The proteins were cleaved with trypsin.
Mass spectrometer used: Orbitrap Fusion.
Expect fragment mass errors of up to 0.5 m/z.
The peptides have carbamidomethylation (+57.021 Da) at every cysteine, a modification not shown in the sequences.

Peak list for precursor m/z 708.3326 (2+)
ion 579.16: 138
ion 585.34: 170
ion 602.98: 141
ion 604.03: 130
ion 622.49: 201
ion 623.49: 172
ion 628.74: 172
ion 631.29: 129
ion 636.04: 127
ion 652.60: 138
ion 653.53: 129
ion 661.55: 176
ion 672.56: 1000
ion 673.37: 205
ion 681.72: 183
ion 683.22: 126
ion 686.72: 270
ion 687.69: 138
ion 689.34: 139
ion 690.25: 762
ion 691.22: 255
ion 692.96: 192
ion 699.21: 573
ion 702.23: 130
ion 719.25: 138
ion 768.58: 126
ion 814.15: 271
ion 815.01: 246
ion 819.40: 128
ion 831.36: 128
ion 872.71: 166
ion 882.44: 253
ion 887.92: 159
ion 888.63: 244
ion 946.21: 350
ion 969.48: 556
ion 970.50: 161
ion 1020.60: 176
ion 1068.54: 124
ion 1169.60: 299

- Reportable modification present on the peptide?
  Negative.

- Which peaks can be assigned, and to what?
  585.34 [y9++]; 699.21 [prec-H2O++]; 719.25 [y5+]; 882.44 [y6+]; 969.48 [y7+]; 970.50 [y7+ 13C]; 1068.54 [y8+]; 1169.60 [y9+]

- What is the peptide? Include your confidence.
  FVTVSYDEWNR, probability 99%

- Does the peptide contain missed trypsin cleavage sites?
  No missed sites.

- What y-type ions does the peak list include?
  y5, y6, y7, y8 and y9.

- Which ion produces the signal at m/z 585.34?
  m/z 585.34 is y9++: the last 9 residues (TVSYDEWNR), charge 2+.

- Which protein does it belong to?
  Glycogen debranching enzyme (AGL, A8BQB4), residues 1320 to 1330.